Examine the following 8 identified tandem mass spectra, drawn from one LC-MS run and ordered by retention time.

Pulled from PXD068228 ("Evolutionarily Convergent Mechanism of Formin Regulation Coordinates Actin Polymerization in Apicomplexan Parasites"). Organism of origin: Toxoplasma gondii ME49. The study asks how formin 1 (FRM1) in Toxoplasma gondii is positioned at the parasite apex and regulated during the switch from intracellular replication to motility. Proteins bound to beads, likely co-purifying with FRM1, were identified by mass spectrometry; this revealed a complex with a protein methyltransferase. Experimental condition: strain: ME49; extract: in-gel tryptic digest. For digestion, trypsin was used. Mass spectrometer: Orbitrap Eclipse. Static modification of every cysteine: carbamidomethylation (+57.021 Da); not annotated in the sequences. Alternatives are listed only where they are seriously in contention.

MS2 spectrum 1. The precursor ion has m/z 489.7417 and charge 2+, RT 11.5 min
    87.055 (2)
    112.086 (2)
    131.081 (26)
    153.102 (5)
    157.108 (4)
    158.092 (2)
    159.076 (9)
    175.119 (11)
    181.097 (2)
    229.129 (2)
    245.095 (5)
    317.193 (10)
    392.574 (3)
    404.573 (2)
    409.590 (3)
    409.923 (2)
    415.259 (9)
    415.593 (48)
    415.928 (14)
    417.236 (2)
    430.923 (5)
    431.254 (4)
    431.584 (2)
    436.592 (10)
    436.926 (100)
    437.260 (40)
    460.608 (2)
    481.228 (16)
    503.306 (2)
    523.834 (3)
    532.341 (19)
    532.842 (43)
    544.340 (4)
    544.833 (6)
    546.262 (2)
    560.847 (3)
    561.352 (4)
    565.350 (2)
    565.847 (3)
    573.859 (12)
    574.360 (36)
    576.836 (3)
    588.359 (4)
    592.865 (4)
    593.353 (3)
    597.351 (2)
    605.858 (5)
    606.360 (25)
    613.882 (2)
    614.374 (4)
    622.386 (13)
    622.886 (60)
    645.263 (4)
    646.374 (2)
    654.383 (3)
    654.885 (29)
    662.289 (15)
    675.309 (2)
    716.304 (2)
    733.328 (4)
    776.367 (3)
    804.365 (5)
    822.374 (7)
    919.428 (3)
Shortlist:
1) RFENDAAR	90%
Modifications: none | Neutral mass: 977.469 Da | Order not shown by the fragments: N4-D5
Fragment ions: {"imm(N)": 87.055, "imm(R-NH3)": 112.086, "y1-H2O": 157.108, "y1-NH3": 158.092, "y1": 175.119, "y2-NH3": 229.129, "y3": 317.193, "precursor-NH3(2+)": 481.228, "y5": 546.262, "b5-NH3": 645.263, "b5": 662.289, "y6": 675.309, "b6-NH3": 716.304, "b6": 733.328, "a7": 776.367, "b7": 804.365, "y7": 822.374}

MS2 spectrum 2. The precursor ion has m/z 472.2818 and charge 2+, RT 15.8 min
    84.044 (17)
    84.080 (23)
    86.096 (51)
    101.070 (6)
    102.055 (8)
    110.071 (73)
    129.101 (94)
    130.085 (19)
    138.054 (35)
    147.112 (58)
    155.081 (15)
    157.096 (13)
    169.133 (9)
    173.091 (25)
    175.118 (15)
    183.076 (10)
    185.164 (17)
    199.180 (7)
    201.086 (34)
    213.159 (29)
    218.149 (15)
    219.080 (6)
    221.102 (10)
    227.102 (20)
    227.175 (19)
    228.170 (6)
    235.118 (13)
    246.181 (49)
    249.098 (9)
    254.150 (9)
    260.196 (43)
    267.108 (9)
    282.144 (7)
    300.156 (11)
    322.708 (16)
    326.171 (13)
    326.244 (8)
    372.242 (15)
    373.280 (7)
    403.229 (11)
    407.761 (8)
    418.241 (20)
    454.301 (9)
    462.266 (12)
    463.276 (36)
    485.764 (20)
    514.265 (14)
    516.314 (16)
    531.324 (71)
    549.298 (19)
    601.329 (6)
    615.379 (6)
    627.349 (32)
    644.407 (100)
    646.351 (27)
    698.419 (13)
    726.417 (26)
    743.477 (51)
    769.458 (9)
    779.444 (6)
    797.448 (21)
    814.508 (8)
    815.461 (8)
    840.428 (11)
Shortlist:
1) EAVIIRDK	99%
Modifications: none | Neutral mass: 942.549 Da | Order not shown by the fragments: R6-D7
Fragment ions: {"imm(E-H2O)": 84.044, "imm(K-NH3)": 84.080, "imm(L/I)": 86.096, "a1": 102.055, "y1-H2O": 129.101, "y1-NH3": 130.085, "y1": 147.112, "a2": 173.091, "b2-H2O": 183.076, "int(VI-CO)": 185.164, "int(II-CO)": 199.180, "b2": 201.086, "int(VI)": 213.159, "int(II)": 227.175, "b3-H2O": 282.144, "b3": 300.156, "y5(2+)": 322.708, "int(VII)": 326.244, "y6(2+)": 372.242, "y7(2+)": 407.761, "y3": 418.241, "precursor-H2O(2+)": 463.276, "y4": 531.324, "y5": 644.407, "y6": 743.477, "a7": 769.458, "b7-H2O": 779.444, "b7": 797.448, "y7": 814.508}
Probable second peptide in the scan: GVAM(+15.99)NPVEHPHGGGNHQHIGHPSTVSR (6+), giving b2 157.096, y1 175.118, y4 462.266, y5 549.298, y6 646.351, y8 840.428

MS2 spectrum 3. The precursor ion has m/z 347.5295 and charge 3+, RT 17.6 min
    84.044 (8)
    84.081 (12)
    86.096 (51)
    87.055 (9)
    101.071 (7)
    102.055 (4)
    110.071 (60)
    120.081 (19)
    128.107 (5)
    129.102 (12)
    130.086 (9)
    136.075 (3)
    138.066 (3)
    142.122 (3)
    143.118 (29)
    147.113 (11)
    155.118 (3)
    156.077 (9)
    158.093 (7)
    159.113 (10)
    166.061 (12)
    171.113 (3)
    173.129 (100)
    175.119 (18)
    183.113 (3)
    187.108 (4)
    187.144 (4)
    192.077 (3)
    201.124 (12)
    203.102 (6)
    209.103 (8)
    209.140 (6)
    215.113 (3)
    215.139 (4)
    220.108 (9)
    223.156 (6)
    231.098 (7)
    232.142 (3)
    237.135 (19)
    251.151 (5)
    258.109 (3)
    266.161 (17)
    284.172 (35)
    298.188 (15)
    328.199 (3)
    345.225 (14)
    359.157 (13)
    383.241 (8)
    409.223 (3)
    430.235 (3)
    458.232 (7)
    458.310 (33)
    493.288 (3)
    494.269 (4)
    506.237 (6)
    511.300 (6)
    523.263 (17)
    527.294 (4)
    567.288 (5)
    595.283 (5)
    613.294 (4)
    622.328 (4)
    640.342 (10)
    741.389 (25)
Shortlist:
1) VSLTEQVHK	99%
Modifications: none | Neutral mass: 1039.567 Da | Order not shown by the fragments: V1-S2
Fragment ions: {"imm(E-H2O)": 84.044, "imm(K-NH3)": 84.081, "imm(L/I)": 86.096, "imm(Q)": 101.071, "imm(E)": 102.055, "imm(H)": 110.071, "y1-H2O": 129.102, "y1-NH3": 130.086, "y1": 147.113, "a2": 159.113, "b2": 187.108, "y2-H2O": 266.161, "y2": 284.172, "int(TEQ)": 359.157, "y3": 383.241, "y4-H2O": 493.288, "y4-NH3": 494.269, "y4": 511.300, "y5-H2O": 622.328, "y5": 640.342, "y6": 741.389}

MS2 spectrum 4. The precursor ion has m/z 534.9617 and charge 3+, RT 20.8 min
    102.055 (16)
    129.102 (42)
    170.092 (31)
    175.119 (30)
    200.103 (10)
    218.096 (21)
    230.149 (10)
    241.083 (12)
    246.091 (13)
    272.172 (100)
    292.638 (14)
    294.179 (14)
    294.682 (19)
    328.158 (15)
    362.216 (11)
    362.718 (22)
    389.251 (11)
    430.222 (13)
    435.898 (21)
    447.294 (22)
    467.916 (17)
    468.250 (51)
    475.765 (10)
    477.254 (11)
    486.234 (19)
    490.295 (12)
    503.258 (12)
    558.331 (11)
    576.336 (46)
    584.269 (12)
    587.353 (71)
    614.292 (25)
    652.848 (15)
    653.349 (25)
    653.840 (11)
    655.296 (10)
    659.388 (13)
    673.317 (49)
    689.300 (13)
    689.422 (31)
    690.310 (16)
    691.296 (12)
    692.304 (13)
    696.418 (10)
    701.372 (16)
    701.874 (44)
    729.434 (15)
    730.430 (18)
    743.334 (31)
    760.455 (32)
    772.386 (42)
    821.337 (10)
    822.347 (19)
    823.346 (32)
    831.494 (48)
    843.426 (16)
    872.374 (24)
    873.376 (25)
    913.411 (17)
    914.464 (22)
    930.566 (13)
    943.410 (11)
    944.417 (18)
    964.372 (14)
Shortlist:
1) KEEQSAVAAIEATKK	90%
Modifications: none | Neutral mass: 1601.863 Da | Order not shown by the fragments: K1-A6, A12-K15
Fragment ions: {"imm(E)": 102.055, "y1-H2O": 129.102, "a2": 230.149, "b5-H2O(2+)": 292.638, "b6-H2O(2+)": 328.158, "y4": 447.294, "y5-H2O": 558.331, "y5": 576.336, "b5-H2O": 584.269, "b6": 673.317, "y6": 689.422, "y7": 760.455, "b7": 772.386, "y8": 831.494, "b8": 843.426, "b9": 914.464, "y9": 930.566}
Probable second peptide in the scan: REEAQEEAAPTLTR (3+), giving y1 175.119, y3 389.251, b4 486.234, y5 587.353, b5 614.292, b6 743.334, b7 872.374, b8 943.410

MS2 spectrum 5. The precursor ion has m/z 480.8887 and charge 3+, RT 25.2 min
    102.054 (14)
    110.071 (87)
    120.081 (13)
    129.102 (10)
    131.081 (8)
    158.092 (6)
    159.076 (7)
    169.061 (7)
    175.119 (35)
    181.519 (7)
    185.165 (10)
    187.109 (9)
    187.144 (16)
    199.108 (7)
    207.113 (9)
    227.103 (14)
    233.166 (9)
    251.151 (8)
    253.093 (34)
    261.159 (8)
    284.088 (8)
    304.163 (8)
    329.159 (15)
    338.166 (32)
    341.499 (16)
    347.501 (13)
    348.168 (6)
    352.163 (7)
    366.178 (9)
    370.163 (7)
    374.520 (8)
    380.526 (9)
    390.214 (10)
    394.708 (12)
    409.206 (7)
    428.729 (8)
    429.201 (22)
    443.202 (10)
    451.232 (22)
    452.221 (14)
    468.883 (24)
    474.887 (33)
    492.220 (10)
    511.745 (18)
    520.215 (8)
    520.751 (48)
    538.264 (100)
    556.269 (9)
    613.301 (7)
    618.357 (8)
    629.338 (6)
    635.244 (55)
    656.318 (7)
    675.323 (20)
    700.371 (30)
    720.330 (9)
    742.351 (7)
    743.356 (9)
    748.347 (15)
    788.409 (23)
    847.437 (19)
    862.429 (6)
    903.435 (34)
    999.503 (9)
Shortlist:
1) EGDVHDLHSFER	99%
Modifications: none | Neutral mass: 1439.644 Da | Order not shown by the fragments: E1-D3
Fragment ions: {"a1": 102.054, "imm(H)": 110.071, "imm(F)": 120.081, "y1-NH3": 158.092, "a2": 159.076, "b2-H2O": 169.061, "y1": 175.119, "int(LH)": 251.151, "int(HD)": 253.093, "b3-H2O": 284.088, "y2": 304.163, "y5-H2O(2+)": 329.159, "y5(2+)": 338.166, "int(DVH)": 352.163, "int(HDL)": 366.178, "y9(3+)": 380.526, "y6(2+)": 394.708, "b8-H2O(2+)": 443.202, "y3": 451.232, "y7(2+)": 452.221, "precursor-H2O(3+)": 474.887, "y8-H2O(2+)": 511.745, "b5-H2O": 520.215, "y8(2+)": 520.751, "y4": 538.264, "b6-H2O": 635.244, "y5": 675.323, "y6": 788.409, "y7": 903.435}

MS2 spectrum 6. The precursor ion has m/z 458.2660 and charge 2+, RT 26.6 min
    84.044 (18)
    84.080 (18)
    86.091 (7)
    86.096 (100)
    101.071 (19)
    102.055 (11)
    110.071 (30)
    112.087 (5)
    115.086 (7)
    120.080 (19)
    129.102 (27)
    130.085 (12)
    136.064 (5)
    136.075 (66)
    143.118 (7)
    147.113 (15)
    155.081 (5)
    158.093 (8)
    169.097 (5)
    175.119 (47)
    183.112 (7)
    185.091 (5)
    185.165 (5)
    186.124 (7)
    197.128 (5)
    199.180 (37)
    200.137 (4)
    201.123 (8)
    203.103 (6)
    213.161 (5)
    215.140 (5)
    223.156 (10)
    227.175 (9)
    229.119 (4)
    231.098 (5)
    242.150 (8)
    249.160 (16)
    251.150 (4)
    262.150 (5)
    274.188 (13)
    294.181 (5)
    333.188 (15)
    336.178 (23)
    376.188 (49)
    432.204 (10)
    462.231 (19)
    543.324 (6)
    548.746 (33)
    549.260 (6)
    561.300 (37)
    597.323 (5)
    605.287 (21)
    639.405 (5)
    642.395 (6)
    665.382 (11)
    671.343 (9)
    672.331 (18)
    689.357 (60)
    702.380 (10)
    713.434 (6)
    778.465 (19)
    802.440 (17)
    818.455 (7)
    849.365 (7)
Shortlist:
1) LLQVEASR	99%
Modifications: none | Neutral mass: 914.517 Da | Order not shown by the fragments: none
Fragment ions: {"imm(E-H2O)": 84.044, "imm(L/I)": 86.096, "imm(Q)": 101.071, "imm(E)": 102.055, "imm(R-NH3)": 112.087, "y1-NH3": 158.093, "y1": 175.119, "a2": 199.180, "int(VE-CO)": 201.123, "b2": 227.175, "int(VE)": 229.119, "int(LQ)": 242.150, "y2": 262.150, "y3": 333.188, "y6-H2O(2+)": 336.178, "y4": 462.231, "y5": 561.300, "y6-H2O": 671.343, "y6-NH3": 672.331, "y6": 689.357, "y7": 802.440}

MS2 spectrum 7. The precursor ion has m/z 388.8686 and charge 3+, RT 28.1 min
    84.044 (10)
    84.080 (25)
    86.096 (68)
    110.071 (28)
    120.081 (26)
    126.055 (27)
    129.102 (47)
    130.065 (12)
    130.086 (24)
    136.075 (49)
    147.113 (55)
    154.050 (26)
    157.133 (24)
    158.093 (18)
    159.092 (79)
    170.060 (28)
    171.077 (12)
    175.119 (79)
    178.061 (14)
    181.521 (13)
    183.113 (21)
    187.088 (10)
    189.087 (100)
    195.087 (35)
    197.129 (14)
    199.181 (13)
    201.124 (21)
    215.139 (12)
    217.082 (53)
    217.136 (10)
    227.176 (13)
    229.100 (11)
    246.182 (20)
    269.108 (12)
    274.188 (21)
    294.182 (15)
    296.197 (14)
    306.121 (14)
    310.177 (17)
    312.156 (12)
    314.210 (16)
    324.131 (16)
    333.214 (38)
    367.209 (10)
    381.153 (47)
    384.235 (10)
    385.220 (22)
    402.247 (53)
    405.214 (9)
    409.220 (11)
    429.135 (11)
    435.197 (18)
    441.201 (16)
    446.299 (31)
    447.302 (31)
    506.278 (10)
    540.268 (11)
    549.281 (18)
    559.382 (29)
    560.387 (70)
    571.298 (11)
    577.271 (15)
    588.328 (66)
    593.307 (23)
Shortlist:
1) GHEGPVWQVR	99%
Modifications: none | Neutral mass: 1163.584 Da | Order not shown by the fragments: G1-H2, P5-V6
Fragment ions: {"imm(E-H2O)": 84.044, "imm(H)": 110.071, "y1-NH3": 158.093, "imm(W)": 159.092, "y1": 175.119, "b2": 195.087, "y2": 274.188, "b3-H2O": 306.121, "b3": 324.131, "b4": 381.153, "y3-H2O": 384.235, "y3-NH3": 385.220, "y3": 402.247, "a6": 549.281, "y4-NH3": 571.298, "b6": 577.271, "y4": 588.328}

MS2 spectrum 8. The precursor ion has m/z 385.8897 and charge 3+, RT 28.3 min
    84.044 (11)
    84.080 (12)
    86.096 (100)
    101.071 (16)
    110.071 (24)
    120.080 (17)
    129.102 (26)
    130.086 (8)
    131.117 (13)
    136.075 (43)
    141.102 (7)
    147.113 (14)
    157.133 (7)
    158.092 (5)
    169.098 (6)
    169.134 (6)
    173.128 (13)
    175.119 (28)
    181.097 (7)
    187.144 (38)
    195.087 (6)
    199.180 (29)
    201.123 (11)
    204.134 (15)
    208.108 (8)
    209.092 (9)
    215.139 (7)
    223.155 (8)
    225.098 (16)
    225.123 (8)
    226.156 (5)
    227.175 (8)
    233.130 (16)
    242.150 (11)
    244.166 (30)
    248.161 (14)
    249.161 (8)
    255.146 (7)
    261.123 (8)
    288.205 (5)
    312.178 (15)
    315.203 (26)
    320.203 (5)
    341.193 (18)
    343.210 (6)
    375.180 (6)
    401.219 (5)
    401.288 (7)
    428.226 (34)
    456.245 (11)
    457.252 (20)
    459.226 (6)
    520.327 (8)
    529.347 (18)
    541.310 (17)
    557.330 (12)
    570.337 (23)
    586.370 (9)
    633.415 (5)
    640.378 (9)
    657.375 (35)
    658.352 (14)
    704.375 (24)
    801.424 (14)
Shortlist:
1) LLQPYISHGK	99%
Modifications: none | Neutral mass: 1154.647 Da | Order not shown by the fragments: none
Fragment ions: {"imm(Q-NH3)": 84.044, "imm(K-NH3)": 84.080, "imm(L/I)": 86.096, "imm(Q)": 101.071, "imm(H)": 110.071, "y1-H2O": 129.102, "y1-NH3": 130.086, "imm(Y)": 136.075, "y1": 147.113, "a2": 199.180, "y2": 204.134, "b2": 227.175, "y3": 341.193, "y7(2+)": 401.219, "y4": 428.226, "y8-H2O(2+)": 456.245, "y5": 541.310, "y6": 704.375, "y7": 801.424}